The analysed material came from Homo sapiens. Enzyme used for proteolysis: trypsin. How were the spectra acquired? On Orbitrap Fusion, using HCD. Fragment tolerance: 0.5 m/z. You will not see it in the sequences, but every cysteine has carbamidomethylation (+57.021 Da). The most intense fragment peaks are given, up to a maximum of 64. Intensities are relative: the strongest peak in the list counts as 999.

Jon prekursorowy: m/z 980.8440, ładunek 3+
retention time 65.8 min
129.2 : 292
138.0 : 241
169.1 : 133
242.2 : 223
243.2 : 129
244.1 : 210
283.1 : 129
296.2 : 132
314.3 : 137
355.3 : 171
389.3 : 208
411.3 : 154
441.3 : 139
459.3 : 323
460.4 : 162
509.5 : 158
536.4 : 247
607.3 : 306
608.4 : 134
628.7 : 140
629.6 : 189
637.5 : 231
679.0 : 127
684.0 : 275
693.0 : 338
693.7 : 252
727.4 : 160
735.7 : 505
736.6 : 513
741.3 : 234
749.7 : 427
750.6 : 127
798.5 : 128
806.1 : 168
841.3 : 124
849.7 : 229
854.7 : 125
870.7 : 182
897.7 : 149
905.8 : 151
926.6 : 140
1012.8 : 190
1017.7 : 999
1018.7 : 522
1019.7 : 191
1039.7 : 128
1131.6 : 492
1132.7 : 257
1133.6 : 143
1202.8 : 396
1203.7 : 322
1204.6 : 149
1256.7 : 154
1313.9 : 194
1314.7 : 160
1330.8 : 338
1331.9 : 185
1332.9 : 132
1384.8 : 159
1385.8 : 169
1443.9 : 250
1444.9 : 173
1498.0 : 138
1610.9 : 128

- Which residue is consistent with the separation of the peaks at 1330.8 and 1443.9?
  The residue mass of leucine or isoleucine (L/I) is 113.1, which matches the gap of 113.1.

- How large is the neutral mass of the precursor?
  M = (m/z − 1.00728) × 3 = 2939.510 Da.

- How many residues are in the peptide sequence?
  Residues: 28.

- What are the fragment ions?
  * 129.2 = y1-H2O+
* 244.1 = b2+
* 314.3 = y3-H2O+
* 355.3 = b3-NH3+
* 389.3 = y4+
* 441.3 = b4-H2O+
* 459.3 = b4+
* 509.5 = y10++
* 536.4 = y5+
* 607.3 = y6+
* 608.4 = y6+ isotope
* 693.0 = b13++
* 736.6 = y7+
* 741.3 = b7+ or b14-NH3++
* 749.7 = b14++
* 798.5 = b8+
* 806.1 = b15++
* 849.7 = y8+
* 905.8 = b17++
* 1012.8 = b10+
* 1017.7 = y10+
* 1018.7 = y10+ isotope
* 1131.6 = y11+
* 1132.7 = y11+ isotope
* 1202.8 = y12+
* 1203.7 = y12+ isotope
* 1256.7 = b12+
* 1313.9 = y13-NH3+
* 1314.7 = y13-NH3+ isotope
* 1330.8 = y13+
* 1331.9 = y13+ isotope
* 1384.8 = b13+
* 1385.8 = b13+ isotope
* 1443.9 = y14+
* 1444.9 = y14+ isotope
* 1498.0 = b14+
* 1610.9 = b15+

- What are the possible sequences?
  KDQSPGKGTLEDQIIQANPALEAFGNAK
Conf.: confident

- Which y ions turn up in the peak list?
  y4, y5, y6, y7, y8, y10, y11, y12, y13 and y14.

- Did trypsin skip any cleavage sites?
  Total missed: 2 (after K1 and K7).

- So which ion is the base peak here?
  The ion observed at m/z 1017.7 is y10+. It represents the last 10 residues (PALEAFGNAK), charge 1+.